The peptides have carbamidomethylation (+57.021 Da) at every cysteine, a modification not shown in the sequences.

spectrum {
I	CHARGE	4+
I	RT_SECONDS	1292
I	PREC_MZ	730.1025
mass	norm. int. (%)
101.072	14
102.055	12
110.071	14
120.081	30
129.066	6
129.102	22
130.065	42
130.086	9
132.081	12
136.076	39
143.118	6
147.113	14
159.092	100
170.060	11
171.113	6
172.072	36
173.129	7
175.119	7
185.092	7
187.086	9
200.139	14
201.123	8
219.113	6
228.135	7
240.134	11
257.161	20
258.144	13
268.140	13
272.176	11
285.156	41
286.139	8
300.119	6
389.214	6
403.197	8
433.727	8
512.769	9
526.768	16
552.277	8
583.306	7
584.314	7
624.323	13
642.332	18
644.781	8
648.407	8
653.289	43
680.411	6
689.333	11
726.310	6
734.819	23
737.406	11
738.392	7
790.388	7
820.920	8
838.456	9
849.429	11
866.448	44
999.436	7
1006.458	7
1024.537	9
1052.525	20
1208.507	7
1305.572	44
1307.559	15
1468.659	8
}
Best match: QRPGQGLEWIGNIYPSDSETHYNQK (confidence 99%)
Elemental formula: C128H189N37O42
Monoisotopic mass: 2916.3791 Da
Matched intensity: 73%
Bonds covered: 14 of 24
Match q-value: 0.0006
Precursor neutral mass: 2916.381 Da
Stretches of unproven order: Q1-G6, G11-I13, S16-D17, S18-E19, N23-Q24
Peak labels: {"147.11": "y1", "389.21": "y3", "552.28": "y4", "689.33": "y5", "790.39": "y6", "1006.46": "y8", "1208.51": "y10", "1305.57": "y11", "653.29": "y11++", "734.82": "y12++", "624.32": "b6", "737.41": "b7", "866.45": "b8", "433.73": "b8++", "1052.53": "b9", "526.77": "b9++", "583.31": "b10++", "129.10": "y1-H2O", "130.09": "y1-NH3", "257.16": "y2-H2O", "258.14": "y2-NH3", "644.78": "y11-NH3++", "726.31": "y12-NH3++", "268.14": "b2-NH3", "849.43": "b8-NH3", "101.07": "a1", "838.46": "a8", "1024.54": "a9", "143.12": "internal GL-CO", "171.11": "internal GL", "172.07": "internal GN", "185.09": "internal PS", "200.14": "internal NI-CO", "228.14": "internal NI", "285.16": "internal IGN", "300.12": "internal PSD", "102.06": "E immonium", "110.07": "H immonium", "136.08": "Y immonium", "159.09": "W immonium"}

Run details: Protease: trypsin. Acquisition: HCD on Q Exactive HF.